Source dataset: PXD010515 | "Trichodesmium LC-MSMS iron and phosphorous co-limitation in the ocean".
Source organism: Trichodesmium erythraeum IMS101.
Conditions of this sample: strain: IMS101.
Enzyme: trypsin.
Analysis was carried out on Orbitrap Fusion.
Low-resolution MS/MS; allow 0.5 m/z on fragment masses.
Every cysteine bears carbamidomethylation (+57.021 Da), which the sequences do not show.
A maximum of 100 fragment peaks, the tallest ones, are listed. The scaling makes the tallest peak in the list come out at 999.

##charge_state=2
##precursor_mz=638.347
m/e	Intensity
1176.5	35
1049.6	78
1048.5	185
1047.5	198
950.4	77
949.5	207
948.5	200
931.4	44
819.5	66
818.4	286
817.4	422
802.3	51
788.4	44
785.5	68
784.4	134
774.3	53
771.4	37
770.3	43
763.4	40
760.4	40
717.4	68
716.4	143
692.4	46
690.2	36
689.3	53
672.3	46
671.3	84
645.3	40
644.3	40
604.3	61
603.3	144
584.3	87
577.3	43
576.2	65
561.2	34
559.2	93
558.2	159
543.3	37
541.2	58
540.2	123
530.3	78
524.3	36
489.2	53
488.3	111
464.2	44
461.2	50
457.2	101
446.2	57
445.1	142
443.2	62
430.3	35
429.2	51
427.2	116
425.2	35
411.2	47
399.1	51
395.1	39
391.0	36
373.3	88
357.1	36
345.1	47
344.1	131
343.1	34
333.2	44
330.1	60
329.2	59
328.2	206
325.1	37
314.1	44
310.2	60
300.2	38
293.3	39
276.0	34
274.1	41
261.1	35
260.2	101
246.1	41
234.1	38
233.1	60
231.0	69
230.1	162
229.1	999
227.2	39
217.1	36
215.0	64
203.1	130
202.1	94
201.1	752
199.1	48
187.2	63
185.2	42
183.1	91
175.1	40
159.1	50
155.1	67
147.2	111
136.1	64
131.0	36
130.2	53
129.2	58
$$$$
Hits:
1. VEVMTLDDLIK (99%)
PTMs: none
Calculated monoisotopic mass: 1274.6792 Da
Bonds covered: 10 of 10
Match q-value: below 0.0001
Fragment annotation:
mz,ion
147.2,y1
260.2,y2
373.3,y3
488.3,y4
603.3,y5
716.4,y6
817.4,y7
948.5,y8
1047.5,y9
1176.5,y10
229.1,b2
328.2,b3
788.4,b7
129.2,y1-H2O
931.4,y8-NH3
310.2,b3-H2O
770.3,b7-H2O
201.1,a2
300.2,a3
760.4,a7
604.3,y5 M+1
717.4,y6 M+1
818.4,y7 M+1